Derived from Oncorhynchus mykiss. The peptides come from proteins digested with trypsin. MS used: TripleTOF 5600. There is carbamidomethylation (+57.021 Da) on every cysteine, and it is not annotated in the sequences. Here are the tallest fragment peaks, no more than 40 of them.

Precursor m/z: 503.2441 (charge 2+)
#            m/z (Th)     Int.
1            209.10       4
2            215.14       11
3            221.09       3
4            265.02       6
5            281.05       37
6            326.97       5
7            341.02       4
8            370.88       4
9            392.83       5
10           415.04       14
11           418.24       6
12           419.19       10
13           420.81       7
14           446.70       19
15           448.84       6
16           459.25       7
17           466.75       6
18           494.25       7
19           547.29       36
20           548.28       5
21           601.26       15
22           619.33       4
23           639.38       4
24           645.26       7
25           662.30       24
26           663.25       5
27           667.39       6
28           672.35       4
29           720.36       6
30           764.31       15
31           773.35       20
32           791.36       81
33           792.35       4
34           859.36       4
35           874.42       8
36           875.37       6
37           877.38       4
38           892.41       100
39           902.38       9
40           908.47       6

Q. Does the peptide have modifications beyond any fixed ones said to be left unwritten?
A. No.

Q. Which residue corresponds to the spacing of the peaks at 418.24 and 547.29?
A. Subtraction gives 129.05, which matches the residue mass of glutamate (E) (129.04).

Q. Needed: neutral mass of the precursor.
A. 1004.474 Da, from (m/z − 1.00728) × 2.

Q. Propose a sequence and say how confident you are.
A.
#1 ITEDERDK (0.99)

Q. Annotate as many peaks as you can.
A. y7 (892.41), y6 (791.36), y4 (547.29), y5 (662.30), y6-18 (773.35), y7^2 (446.70), b2 (215.14), y3 (418.24), y7-17 (875.37)

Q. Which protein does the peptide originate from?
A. Tropomyosin 1 (LOC110520934, A0A8K9WSP7), residues 76 to 83; it is shared, with other genes numbering 3.

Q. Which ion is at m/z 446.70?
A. The m/z 446.70 peak is y7^2, meaning the last 7 residues (TEDERDK), charge 2+.